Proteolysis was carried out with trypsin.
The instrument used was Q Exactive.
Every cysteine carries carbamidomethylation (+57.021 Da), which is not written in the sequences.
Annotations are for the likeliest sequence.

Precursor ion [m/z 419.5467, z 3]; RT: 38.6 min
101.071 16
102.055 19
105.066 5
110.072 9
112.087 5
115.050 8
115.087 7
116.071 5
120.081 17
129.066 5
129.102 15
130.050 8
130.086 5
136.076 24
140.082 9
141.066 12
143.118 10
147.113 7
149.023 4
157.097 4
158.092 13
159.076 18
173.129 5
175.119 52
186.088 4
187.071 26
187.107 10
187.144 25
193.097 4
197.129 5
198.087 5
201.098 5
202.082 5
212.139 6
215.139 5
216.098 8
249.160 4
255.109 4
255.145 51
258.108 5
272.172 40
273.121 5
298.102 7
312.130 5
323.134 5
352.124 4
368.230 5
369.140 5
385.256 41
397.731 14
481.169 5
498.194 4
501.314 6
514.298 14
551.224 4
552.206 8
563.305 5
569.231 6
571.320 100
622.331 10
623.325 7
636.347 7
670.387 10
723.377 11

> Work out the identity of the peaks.
101.071 Imm-Q
102.055 Imm-E
112.087 Imm-R-NH3
115.050 b2
129.102 internal VG-CO
157.097 internal VG
158.092 y1-NH3
159.076 internal GE-CO
175.119 y1
186.088 internal QG
187.071 internal GE
198.087 internal SQ-H2O
202.082 b3
216.098 internal SQ
255.109 internal GSQ-H2O
255.145 y2-NH3
258.108 internal GEA
272.172 y2
273.121 internal GSQ
312.130 b4-H2O
368.230 y3-NH3
385.256 y3
498.194 b6-H2O
514.298 y4
569.231 b7-H2O
571.320 y5
670.387 y6

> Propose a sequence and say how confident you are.
GGSQGEAVGELPR
Chance of being right: 99%

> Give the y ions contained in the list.
y1, y2, y3, y4, y5 and y6.

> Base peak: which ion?
The ion y5 gives the peak at m/z 571.320; it corresponds to the last 5 residues (GELPR), charge 1+.

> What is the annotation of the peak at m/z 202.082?
The peak at m/z 202.082 is assigned to b3, which represents the first 3 residues (GGS), charge 1+.